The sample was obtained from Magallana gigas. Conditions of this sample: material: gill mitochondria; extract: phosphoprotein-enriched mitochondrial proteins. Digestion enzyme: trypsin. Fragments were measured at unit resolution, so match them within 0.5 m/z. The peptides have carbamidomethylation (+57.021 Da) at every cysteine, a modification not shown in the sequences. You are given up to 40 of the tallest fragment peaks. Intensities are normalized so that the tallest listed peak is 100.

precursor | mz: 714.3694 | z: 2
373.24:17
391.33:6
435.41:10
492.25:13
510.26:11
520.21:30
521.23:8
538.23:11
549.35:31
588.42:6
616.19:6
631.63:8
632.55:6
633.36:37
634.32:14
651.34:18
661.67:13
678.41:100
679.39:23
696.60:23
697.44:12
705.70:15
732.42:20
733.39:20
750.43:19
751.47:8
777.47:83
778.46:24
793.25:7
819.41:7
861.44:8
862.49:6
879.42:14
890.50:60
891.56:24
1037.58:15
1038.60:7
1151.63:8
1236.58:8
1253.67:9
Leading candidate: EFNFLVENFLR
Certainty: 0.99
Runners-up: none close
PTMs: none; Theoretical neutral mass: 1426.7245 Da; Precursor mass error: -0.2 ppm; Explained intensity: 83%; Cleavages seen: 8 of 10; Organism: Magallana gigas; Measured neutral mass: 1426.724 Da
Identified fragments:
373.24  b3-18
391.33  b3
435.41  y3
510.26  a4
520.21  b4-18
538.23  b4
549.35  y4
633.36  b5-18
651.34  b5
678.41  y5
679.39  y5 isotope
705.70  precursor-18^2
732.42  b6-18
733.39  b6-17
750.43  b6
751.47  b6 isotope
777.47  y6
778.46  y6 isotope
861.44  b7-18
879.42  b7
890.50  y7
891.56  y7 isotope
1037.58  y8
1038.60  y8 isotope
1151.63  y9
1236.58  b10-17
1253.67  b10